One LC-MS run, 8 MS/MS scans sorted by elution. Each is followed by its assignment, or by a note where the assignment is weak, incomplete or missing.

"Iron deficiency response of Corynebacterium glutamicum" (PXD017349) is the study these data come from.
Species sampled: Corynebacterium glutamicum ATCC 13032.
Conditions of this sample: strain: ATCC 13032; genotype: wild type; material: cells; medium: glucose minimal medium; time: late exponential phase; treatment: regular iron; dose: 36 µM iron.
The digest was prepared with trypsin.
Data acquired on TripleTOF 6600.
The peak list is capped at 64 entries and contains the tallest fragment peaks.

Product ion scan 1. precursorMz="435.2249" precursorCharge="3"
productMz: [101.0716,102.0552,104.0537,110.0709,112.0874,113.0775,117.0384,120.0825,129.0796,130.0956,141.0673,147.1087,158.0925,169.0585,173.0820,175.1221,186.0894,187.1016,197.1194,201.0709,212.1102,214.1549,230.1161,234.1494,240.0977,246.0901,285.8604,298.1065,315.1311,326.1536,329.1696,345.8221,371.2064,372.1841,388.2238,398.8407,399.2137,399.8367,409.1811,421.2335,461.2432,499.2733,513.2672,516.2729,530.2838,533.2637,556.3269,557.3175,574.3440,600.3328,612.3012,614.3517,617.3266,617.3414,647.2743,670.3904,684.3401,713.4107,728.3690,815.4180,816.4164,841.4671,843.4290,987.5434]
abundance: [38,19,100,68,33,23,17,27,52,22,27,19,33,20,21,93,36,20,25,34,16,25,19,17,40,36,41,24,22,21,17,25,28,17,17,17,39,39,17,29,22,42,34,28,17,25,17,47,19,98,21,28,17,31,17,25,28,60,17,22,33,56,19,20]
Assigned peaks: 175.1221 is y_1, 617.3414 is y_5, 987.5434 is y_8, 246.0901 is b_2, 158.0925 is y_1-NH3, 499.2733 is y_4-NH3, 600.3328 is y_5-NH3, 713.4107 is y_6-NH3, 841.4671 is y_7-NH3, 421.2335 is y_7-NH3++, 315.1311 is internal-NAE, 101.0716 is immonium Q, 102.0552 is immonium E, 104.0537 is immonium M, 112.0874 is immonium R-NH3
Hits:
1. MNAEQITQGRR [tentative, 40%]

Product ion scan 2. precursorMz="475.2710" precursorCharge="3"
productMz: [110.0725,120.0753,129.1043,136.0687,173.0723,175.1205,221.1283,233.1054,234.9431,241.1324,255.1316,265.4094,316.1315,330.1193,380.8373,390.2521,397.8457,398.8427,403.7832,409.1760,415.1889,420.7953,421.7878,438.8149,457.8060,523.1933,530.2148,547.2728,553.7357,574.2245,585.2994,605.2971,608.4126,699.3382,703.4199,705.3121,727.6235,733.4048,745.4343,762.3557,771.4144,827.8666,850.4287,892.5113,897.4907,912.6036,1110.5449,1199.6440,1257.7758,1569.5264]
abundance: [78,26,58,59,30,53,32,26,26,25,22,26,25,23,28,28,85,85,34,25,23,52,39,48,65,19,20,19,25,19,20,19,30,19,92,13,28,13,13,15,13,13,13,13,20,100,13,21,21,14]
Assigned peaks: 175.1205 is y_1, 703.4199 is y_7, 897.4907 is y_9, 110.0725 is immonium H
Hits:
1. KVGLEGHGISIASR [tentative, 60%]

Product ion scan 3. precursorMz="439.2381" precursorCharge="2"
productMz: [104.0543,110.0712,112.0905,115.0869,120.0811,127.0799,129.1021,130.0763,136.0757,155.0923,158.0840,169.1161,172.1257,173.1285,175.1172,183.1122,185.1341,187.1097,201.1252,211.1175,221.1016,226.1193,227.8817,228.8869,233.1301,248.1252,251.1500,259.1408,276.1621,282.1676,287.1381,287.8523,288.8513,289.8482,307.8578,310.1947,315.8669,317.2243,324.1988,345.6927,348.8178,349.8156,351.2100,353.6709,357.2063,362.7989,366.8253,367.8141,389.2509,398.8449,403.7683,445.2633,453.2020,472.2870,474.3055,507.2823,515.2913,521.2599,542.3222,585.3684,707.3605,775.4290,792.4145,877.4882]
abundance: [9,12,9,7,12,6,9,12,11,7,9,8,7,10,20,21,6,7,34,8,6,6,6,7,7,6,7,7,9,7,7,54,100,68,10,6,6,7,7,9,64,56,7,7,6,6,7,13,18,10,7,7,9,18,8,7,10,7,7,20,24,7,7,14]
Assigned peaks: -
Hits: no peptide assigned

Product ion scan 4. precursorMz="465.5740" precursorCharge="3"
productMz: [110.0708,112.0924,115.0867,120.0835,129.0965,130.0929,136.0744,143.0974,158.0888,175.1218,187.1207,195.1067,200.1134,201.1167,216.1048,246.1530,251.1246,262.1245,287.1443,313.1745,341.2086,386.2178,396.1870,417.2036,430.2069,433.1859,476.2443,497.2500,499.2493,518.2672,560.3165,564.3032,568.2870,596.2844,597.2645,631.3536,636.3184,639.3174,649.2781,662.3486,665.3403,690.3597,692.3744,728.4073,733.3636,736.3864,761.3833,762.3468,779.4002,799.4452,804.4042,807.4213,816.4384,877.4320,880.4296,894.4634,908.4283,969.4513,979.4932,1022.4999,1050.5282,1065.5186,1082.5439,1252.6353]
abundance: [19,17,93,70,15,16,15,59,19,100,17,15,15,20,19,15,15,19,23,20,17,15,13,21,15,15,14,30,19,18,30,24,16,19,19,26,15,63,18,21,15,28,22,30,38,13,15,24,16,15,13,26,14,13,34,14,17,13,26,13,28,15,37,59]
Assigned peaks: -
Hits: no reliable match

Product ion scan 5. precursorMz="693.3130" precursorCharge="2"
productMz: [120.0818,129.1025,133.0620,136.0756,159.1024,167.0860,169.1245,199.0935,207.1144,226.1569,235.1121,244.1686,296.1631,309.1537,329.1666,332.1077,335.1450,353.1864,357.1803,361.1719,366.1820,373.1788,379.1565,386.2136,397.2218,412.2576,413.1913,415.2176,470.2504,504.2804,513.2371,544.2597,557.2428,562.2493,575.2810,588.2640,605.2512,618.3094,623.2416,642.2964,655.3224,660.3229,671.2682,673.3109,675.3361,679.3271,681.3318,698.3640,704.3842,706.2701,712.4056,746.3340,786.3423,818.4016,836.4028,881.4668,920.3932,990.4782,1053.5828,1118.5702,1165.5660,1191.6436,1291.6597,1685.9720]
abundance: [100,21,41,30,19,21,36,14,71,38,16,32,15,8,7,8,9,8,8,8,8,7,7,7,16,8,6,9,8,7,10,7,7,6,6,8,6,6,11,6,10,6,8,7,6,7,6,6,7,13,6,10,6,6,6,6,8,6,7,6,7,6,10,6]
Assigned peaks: 133.0620 is y_1, 379.1565 is b_4, 623.2416 is b_6, 920.3932 is b_9, 706.2701 is b_7-H2O, 332.1077 is internal-SED, 120.0818 is immonium F, 136.0756 is immonium Y
Hits:
1. YGASEDTPVVSFN [tentative, 55%]

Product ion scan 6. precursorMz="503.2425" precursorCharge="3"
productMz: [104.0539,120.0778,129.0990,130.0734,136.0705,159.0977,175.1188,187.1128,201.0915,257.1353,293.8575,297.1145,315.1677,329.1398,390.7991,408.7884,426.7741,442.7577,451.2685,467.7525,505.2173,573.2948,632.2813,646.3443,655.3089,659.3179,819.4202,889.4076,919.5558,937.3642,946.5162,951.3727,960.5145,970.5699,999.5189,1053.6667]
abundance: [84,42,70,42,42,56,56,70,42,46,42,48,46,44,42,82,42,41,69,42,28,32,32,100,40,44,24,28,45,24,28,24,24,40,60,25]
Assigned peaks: -
Hits: unidentified

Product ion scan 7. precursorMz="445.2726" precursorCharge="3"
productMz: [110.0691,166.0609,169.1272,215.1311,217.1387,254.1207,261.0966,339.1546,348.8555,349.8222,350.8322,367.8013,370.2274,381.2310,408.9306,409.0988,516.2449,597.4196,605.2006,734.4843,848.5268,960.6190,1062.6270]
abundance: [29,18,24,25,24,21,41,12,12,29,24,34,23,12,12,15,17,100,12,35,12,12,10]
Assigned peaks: 597.4196 is y_5, 960.6190 is y_8, 217.1387 is a_2, 110.0691 is immonium H
Hits:
1. IMEIIHPIVLR [tentative, 45%]

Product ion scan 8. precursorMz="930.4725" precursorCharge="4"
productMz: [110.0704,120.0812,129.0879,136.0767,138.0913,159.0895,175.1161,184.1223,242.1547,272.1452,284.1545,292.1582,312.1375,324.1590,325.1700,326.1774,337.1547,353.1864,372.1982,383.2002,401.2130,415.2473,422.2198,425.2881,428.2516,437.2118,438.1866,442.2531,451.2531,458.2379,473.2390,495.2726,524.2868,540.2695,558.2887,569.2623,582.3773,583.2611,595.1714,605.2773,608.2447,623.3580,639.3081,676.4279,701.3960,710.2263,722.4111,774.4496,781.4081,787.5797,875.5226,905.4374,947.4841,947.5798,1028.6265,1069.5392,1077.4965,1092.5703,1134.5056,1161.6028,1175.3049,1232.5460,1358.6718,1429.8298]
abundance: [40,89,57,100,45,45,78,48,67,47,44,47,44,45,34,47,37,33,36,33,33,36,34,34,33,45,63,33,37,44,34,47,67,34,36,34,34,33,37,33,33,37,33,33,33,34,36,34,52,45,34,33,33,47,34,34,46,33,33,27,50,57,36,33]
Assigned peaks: -
Hits: none found